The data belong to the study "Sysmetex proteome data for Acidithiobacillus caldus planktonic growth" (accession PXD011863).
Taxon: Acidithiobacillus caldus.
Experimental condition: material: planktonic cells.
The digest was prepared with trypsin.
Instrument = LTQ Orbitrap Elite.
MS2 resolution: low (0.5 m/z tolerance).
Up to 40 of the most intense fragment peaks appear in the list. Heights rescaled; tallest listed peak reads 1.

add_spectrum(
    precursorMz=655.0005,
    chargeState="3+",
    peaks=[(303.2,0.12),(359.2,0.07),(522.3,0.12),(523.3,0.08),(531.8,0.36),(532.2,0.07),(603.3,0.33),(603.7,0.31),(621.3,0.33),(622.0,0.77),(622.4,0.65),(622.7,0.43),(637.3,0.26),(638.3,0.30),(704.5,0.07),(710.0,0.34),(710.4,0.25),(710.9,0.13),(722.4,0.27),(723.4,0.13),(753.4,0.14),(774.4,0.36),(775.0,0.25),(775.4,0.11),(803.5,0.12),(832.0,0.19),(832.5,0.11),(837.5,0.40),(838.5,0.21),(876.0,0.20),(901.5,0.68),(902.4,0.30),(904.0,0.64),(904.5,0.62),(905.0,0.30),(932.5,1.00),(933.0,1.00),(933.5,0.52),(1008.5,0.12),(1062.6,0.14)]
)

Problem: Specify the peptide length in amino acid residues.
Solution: The peptide has 18 residues.

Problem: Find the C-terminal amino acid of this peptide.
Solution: R (arginine).

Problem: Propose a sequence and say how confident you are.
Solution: VGGSDETRVPKDEAYLAR
Estimated confidence: 99%

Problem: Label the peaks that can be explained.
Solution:
359.2  y3
522.3  y4
722.4  y6
837.5  y7
1062.6  y9
531.8  y9^2
710.0  y12^2
774.4  y13^2
832.0  y14^2
904.0  y16^2
603.3  y16^3
932.5  y17^2
622.4  y17^3
901.5  b9
621.3  b12^2
704.5  y6-18
723.4  y6 13C
838.5  y7 13C
902.4  b9 13C